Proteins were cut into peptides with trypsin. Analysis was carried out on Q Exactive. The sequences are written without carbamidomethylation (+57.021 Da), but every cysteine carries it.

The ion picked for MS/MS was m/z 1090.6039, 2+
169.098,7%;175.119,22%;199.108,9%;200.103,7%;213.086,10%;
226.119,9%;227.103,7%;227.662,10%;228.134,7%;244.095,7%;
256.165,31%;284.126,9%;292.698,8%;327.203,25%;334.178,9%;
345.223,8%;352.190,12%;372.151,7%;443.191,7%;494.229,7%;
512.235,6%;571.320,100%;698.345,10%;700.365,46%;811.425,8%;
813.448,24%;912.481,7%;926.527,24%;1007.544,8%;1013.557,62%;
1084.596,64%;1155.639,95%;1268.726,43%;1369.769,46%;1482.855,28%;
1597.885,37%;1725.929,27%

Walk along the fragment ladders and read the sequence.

For the precursor at m/z 1090.6039 in charge state 2+, the neutral mass is 2179.193 Da.

y series read C-terminus first; origin at water plus a proton (19.018):
y1 175.119: +156.101 = R
y3 345.223: +170.104 = possibly A + V, or G + L/I
y5 571.320: +226.097 = possibly E + P
y6 700.365: +129.045 = E
y7 813.448: +113.083 = L/I
y8 926.527: +113.079 = L/I
y9 1013.557: +87.030 = S
y10 1084.596: +71.039 = A
y11 1155.639: +71.043 = A
y12 1268.726: +113.087 = L/I
y13 1369.769: +101.043 = T
y14 1482.855: +113.086 = L/I
y15 1597.885: +115.030 = D
y16 1725.929: +128.044 = Q
How far from the last y ion to MH+? 454.27 = an unassigned stretch

In the b series, reading runs from the N-terminus and begins at a proton (1.007):
b ion 256.165: +255.158 = possibly R + V
b ion 327.203: +71.038 = A
b ion 698.345: +371.142 = an unassigned stretch
b ion 811.425: +113.080 = L/I
b ion 912.481: +101.056 = T

b 327.203 plus y 1725.929 differs from the neutral mass plus two protons by 128.08 = Q

Reading, N- to C-terminus: <255.158>AQQDLTLAASLLE<226.097><170.104>R (unresolved stretches are given as masses). L is written for L/I.

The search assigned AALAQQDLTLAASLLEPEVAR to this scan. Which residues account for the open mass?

AAL accounts for the 255.158 gap (calc. 255.158).
PE accounts for the 226.097 gap (calc. 226.095).
VA accounts for the 170.104 gap (calc. 170.106).
Calculated mass 2179.185 Da; observed 2179.193 Da.

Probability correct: 0.99
Peaks accounted for:
175.119,y1
345.223,y3
571.320,y5
700.365,y6
813.448,y7
926.527,y8
1013.557,y9
1084.596,y10
1155.639,y11
1268.726,y12
1369.769,y13
1482.855,y14
1597.885,y15
1725.929,y16
256.165,b3
327.203,b4
698.345,b7
811.425,b8
912.481,b9
1007.544,b10-H2O
199.108,internal-EP-CO
200.103,internal-AQ
227.103,internal-EP
244.095,internal-QD
372.151,internal-QQD
443.191,internal-AQQD